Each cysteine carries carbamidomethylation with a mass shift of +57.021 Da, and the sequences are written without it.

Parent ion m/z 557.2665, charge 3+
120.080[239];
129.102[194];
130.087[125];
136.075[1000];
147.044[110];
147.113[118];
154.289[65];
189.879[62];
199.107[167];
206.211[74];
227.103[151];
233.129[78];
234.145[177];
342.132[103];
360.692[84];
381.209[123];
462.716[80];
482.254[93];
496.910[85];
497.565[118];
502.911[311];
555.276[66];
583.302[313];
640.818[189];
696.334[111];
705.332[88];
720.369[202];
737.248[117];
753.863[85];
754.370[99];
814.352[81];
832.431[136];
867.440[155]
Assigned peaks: 120.080 [imm F] | 129.102 [y_1-H2O] | 130.087 [y_1-NH3] | 136.075 [imm Y] | 147.113 [y_1] | 199.107 [internal-PE-CO] | 227.103 [internal-PE] | 233.129 [a_2] | 234.145 [y_2] | 342.132 [internal-PED] | 360.692 [y_6^2+] | 381.209 [y_3] | 482.254 [y_4] | 502.911 [y_13^3+] | 583.302 [y_5] | 640.818 [y_11^2+] | 696.334 [y_12-H2O^2+] | 705.332 [y_12^2+] | 720.369 [y_6] | 753.863 [y_13^2+] | 754.370 [y_13^2+ isotope] | 867.440 [y_7]
Best hit: YPEDGLQFHTTFSK
Conf.: 99%
Also possible: nothing close
Modifications: none; Molecular formula: C77H108N18O24; Monoisotopic mass: 1668.7784 Da; Precursor mass error: -0.4 ppm; Bonds covered: 10 of 13; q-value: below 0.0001; Observed mass: 1668.778 Da

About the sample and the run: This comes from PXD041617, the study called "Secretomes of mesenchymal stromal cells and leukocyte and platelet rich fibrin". Sample organism: Homo sapiens. Digested with trypsin. Instrument = LTQ Orbitrap Elite; fragmentation = HCD.